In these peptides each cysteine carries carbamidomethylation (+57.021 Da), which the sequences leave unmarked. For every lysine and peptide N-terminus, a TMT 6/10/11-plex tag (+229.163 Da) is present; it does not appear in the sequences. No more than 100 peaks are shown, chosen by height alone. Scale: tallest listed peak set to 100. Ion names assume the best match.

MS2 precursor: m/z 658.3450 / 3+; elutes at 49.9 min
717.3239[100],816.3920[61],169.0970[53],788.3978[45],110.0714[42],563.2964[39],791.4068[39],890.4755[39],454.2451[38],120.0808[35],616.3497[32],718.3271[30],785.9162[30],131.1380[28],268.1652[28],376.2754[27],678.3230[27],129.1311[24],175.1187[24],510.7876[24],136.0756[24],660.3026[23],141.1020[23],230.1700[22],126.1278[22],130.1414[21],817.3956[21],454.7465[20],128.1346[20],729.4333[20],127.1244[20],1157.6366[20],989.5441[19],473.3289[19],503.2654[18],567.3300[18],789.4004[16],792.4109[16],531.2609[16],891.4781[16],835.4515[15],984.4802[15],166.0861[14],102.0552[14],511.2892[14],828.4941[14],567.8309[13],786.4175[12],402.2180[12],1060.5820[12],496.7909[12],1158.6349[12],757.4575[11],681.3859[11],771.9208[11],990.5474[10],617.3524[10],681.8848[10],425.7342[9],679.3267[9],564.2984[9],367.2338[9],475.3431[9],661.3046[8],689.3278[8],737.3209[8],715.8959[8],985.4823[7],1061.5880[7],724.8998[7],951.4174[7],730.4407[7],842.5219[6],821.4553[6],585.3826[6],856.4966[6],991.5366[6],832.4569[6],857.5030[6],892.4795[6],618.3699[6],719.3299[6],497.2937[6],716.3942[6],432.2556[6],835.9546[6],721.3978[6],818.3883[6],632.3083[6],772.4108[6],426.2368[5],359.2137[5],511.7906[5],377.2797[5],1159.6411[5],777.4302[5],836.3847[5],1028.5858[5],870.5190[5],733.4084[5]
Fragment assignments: 175.1187 y1, 432.2556 y4, 563.2964 y5, 678.3230 y6, 791.4068 y7, 890.4755 y8, 989.5441 y9, 1060.5820 y10, 1157.6366 y11, 402.2180 b2, 531.2609 b3, 660.3026 b4, 717.3239 b5, 816.3920 b6, 984.4802 b8, 503.2654 a3, 632.3083 a4, 689.3278 a5, 788.3978 a6, 268.1652 internal-VPA, 367.2338 internal-VPAV, 102.0552 Imm-E, 230.1700 intact tag, 126.1278 tag reporter, 127.1244 tag reporter, 128.1346 tag reporter, 129.1311 tag reporter, 130.1414 tag reporter, 131.1380 tag reporter, 564.2984 y5 iso1, 661.3046 b4 iso1, 679.3267 y6 iso1, 718.3271 b5 iso1, 719.3299 b5 iso2, 789.4004 a6 iso1, 792.4109 y7 iso1, 817.3956 b6 iso1, 891.4781 y8 iso1, 892.4795 y8 iso2, 985.4823 b8 iso1, 990.5474 y9 iso1, 1061.5880 y10 iso1, 1158.6349 y11 iso1, 1159.6411 y11 iso2
Putative peptide: GDEEGVPAVVIDMSGLR [confident]
Mods: only the fixed ones; Formula: C81[13C]4H142N21[15N]O29S; Monoisotopic mass: 1972.0138 Da; Precursor error: -0.3 ppm; Intensity explained: 55%; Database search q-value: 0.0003; From protein: Plastin-2 (LCP1, P13796); Residues: 310-326; Taxon: Homo sapiens; Stretches of unproven order: G1-D2, S14-L16

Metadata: Material from Homo sapiens was analysed. The sample: run type: fraction series; material: synovial tissue; mixed groups: rheumatoid arthritis pools and osteoarthritis pools; extract: high pH reversed-phase peptide fraction. Enzyme: trypsin. Acquired on Q Exactive with HCD.